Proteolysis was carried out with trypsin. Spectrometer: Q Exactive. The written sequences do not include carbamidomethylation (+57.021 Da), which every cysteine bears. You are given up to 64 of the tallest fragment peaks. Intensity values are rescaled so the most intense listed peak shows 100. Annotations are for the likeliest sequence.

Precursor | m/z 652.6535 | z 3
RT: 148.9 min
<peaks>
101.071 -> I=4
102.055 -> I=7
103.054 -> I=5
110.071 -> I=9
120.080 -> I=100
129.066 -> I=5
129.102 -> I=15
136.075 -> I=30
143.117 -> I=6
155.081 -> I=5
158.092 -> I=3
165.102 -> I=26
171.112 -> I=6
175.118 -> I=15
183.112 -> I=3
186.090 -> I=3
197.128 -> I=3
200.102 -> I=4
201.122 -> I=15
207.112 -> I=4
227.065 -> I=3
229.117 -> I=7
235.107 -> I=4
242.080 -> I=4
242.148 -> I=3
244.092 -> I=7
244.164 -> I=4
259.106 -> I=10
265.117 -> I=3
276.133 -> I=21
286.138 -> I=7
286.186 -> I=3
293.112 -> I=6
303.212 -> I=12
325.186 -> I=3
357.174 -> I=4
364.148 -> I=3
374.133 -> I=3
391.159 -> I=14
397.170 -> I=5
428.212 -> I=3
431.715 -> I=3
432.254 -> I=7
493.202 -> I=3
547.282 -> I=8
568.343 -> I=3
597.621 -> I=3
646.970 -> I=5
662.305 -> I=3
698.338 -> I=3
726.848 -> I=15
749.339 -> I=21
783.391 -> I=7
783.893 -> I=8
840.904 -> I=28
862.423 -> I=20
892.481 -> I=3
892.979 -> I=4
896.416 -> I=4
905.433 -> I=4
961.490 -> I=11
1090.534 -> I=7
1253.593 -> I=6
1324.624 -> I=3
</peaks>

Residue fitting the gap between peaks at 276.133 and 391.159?
The gap comes to 115.026. The residue that fits is aspartate (D), residue mass 115.027.

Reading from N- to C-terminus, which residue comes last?
Arginine, R.

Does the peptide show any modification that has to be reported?
Nope.

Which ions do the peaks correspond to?
y1: 175.118
y2: 303.212
y3: 432.254
y4: 547.282
y5: 662.305
y6: 749.339
y7: 862.423
y7(2+): 431.715
y8: 961.490
y9: 1090.534
y10: 1253.593
y11: 1324.624
y12(2+): 698.338
y13(2+): 726.848
y14(2+): 783.391
y15(2+): 840.904
b2: 276.133
b3: 391.159
y1-17: 158.092
y2-17: 286.186
y16-17(2+): 896.416
b2-17: 259.106
b3-17: 374.133
prec-17(3+): 646.970
internal GA: 129.066
internal IG-28: 143.117
internal IG: 171.112
internal LS-18: 183.112
internal GAA: 200.102
internal LS: 201.122
internal AY-28: 207.112
internal DI: 229.117
internal AY: 235.107
internal IGA: 242.148
internal QD: 244.092
internal YE-28: 265.117
internal DIG: 286.138
internal YE: 293.112
internal QDI: 357.174
internal AYE: 364.148
imm. Q: 101.071
imm. E: 102.055
imm. F: 120.080
imm. Y: 136.075
y14(2+)+i: 783.893

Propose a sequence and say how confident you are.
{"FQDIGAAYEVLSDDEKR": "90%"}

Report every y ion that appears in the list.
y1, y2, y3, y4, y5, y6, y7, y8, y9, y10, y11, y12, y13, y14 and y15.

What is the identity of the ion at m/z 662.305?
At m/z 662.305: y5, corresponding to the last 5 residues (DDEKR), charge 1+.